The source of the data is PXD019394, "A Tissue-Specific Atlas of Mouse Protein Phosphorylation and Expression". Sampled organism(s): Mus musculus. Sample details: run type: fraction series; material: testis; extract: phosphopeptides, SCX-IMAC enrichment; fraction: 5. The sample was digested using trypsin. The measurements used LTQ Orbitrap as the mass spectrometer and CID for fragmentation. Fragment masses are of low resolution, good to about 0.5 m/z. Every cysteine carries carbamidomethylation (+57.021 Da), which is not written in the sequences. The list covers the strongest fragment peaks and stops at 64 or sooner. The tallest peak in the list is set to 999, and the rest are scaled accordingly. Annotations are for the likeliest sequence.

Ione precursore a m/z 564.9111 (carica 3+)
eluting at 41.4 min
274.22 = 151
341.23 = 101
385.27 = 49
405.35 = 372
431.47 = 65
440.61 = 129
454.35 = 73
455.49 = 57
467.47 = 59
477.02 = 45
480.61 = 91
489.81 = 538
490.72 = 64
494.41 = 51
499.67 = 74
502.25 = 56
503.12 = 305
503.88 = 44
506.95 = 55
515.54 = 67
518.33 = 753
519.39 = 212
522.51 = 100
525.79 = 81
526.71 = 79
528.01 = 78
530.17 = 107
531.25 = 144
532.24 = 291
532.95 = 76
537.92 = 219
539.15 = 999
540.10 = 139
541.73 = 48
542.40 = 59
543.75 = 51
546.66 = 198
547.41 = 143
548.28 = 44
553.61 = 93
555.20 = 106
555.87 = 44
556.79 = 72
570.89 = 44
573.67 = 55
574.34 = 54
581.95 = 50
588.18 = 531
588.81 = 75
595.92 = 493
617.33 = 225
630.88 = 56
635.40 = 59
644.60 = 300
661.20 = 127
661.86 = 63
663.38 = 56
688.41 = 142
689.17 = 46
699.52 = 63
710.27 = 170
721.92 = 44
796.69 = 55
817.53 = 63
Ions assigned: {"y2+ +VR": 274.22, "y3+ +M": 405.35, "y4+ +L": 518.33, "y5+ +V": 617.33, "y6+ +A": 688.41, "y9++ +EEQ": 537.92, "y11++ +S[Phospho]R": 699.52, "b7++": 503.12, "b9++ +AV": 588.18, "b10++ +L": 644.60, "b11++ +M": 710.27, "b7-H3PO4++": 454.35, "b8-H3PO4++": 489.81, "b10-H3PO4++": 595.92, "b8-NH3++ or b8-H2O++": 530.17, "b8++ or b9-H3PO4++": 539.15, "precursor-H3PO4+++": 532.24, "y4+ M+1": 519.39}
Suggested sequence: S[Phospho]QS[Phospho]REEQAVLMVR
Probability: 99%
Other candidates: none
Mods: phosphorylation on S1 and phosphorylation on S3
Chemical formula: C62H111N21O28P2S
Precursor mass error: +0.7 ppm
Matched intensity: 64%
Backbone bonds with an ion: 7 of 12
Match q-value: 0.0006
Source protein: GAS2-like protein 1 (Gas2l1, Q8JZP9)
Order taken from the database: S1-Q2, S3-R4, E5-Q7, V12-R13